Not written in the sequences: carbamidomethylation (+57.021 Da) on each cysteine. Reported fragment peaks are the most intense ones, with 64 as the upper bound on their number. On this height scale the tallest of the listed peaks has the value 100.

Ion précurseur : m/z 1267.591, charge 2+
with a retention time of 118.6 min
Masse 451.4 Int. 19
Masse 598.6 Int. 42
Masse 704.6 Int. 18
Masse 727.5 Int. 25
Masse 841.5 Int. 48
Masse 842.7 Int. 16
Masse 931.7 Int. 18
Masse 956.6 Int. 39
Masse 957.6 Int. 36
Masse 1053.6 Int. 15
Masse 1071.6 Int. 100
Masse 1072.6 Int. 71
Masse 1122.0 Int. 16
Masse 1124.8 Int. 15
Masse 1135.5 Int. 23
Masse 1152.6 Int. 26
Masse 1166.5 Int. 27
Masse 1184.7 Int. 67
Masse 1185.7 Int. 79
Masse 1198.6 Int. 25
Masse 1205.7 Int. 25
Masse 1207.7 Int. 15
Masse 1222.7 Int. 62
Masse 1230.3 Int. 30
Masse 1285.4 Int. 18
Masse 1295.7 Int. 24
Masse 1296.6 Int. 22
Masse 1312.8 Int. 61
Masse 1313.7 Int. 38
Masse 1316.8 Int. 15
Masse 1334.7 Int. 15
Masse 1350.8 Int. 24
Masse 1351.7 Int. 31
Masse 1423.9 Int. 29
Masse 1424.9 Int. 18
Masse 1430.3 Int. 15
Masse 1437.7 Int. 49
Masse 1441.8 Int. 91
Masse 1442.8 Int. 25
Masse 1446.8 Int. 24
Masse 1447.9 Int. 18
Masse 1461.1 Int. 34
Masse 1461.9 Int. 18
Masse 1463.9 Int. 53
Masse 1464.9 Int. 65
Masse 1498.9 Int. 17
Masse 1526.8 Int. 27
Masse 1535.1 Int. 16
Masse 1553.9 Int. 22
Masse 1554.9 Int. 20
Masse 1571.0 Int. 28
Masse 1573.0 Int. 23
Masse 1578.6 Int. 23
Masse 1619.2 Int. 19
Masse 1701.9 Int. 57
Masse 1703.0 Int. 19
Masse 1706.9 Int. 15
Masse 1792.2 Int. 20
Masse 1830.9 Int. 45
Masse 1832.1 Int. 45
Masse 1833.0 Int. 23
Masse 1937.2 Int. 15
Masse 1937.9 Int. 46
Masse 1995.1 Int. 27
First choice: VTNILYEMEEQIDDNEFIYR 99%
Modifications: none | Molecular formula: C112H168N26O39S | Share of listed intensity explained: 57% | Bonds covered: 12 of 19 | Protein match: lipoate--protein ligase (FEF30_01705, A0ABD4SXF0) | Neutral mass: 2533.167 Da | Residues the ladder does not order: V1-Y6, I18-R20
Peak labels: 451.4 -> y3; 598.6 -> y4; 727.5 -> y5; 841.5 -> y6; 956.6 -> y7; 1071.6 -> y8; 1184.7 -> y9; 1312.8 -> y10; 1441.8 -> y11; 1571.0 -> y12; 1701.9 -> y13; 1830.9 -> y14; 704.6 -> b6; 1222.7 -> b10; 1350.8 -> b11; 1463.9 -> b12; 1053.6 -> y8-H2O; 1295.7 -> y10-NH3; 1553.9 -> y12-NH3; 1205.7 -> b10-NH3; 1446.8 -> b12-NH3; 842.7 -> y6 13C; 1072.6 -> y8 13C; 1296.6 -> y10-NH3 13C; 1313.7 -> y10 13C; 1442.8 -> y11 13C; 1447.9 -> b12-NH3 13C; 1554.9 -> y12-NH3 13C; 1703.0 -> y13 13C; 1832.1 -> y14 13C

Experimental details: Species listed for the study: Mesomycoplasma hyopneumoniae 232 and Mycoplasma feriruminatoris. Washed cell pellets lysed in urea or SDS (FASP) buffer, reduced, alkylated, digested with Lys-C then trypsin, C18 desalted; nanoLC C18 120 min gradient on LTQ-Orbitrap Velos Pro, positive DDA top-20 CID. The sample: strain: 232; material: cells; medium: Hayflick medium without glucose with 0.5% sodium pyruvate; time: 48 h growth. Protease for the digest: trypsin. Instrument used: LTQ Orbitrap Velos. Fragmentation used: CID. The fragment scans are low resolution (about ±0.5 m/z).